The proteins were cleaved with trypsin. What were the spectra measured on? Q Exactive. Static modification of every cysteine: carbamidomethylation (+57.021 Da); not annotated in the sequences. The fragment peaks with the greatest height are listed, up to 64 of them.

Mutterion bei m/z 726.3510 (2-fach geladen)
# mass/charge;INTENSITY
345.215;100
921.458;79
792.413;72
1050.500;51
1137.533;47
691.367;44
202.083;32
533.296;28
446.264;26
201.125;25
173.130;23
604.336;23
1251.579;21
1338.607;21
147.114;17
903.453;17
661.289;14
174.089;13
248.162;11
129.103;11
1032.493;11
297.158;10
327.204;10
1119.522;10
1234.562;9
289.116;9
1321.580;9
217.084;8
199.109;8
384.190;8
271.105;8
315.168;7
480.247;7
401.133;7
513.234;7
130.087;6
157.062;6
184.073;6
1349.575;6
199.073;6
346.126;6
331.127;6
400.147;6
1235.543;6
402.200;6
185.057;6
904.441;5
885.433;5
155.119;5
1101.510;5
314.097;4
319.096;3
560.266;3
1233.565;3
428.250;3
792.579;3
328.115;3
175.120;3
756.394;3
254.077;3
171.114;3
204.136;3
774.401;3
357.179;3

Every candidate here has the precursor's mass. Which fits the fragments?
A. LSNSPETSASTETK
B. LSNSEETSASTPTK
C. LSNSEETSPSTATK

Best fit: B

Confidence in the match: high, 99%
Matched peaks: 345.22 [y(3)]; 921.46 [y(9)]; 792.41 [y(8)]; 1050.50 [y(10)]; 1137.53 [y(11)]; 691.37 [y(7)]; 202.08 [int SN]; 533.30 [y(5)]; 446.26 [y(4)]; 201.13 [b(2)]; 173.13 [a(2)]; 604.34 [y(6)]; 1251.58 [y(12)]; 1338.61 [y(13)]; 147.11 [y(1)]; 903.45 [y(9)-H2O]; 661.29 [y(13)-NH3(2+)]; 174.09 [int SN-CO]; 248.16 [y(2)]; 129.10 [y(1)-H2O]; 1032.49 [y(10)-H2O]; 297.16 [b(3)-H2O]; 327.20 [y(3)-H2O]; 1119.52 [y(11)-H2O]; 1234.56 [y(12)-NH3]; 289.12 [int SNS]; 1321.58 [y(13)-NH3]; 217.08 [int SE]; 199.11 [int TP]; 384.19 [b(4)-H2O]; 271.11 [int SNS-H2O]; 315.17 [b(3)]; 513.23 [b(5)-H2O]; 130.09 [y(1)-NH3]; 184.07 [int SN-H2O]; 199.07 [int SE-H2O]; 346.13 [int SEE]; 331.13 [int NSE]; 402.20 [b(4)]; 560.27 [y(11)-H2O(2+)]; 1233.57 [y(12)-H2O]; 428.25 [y(4)-H2O]; 328.12 [int SEE-H2O]; 171.11 [int TP-CO]; 774.40 [y(8)-H2O]; 357.18 [int ASTP]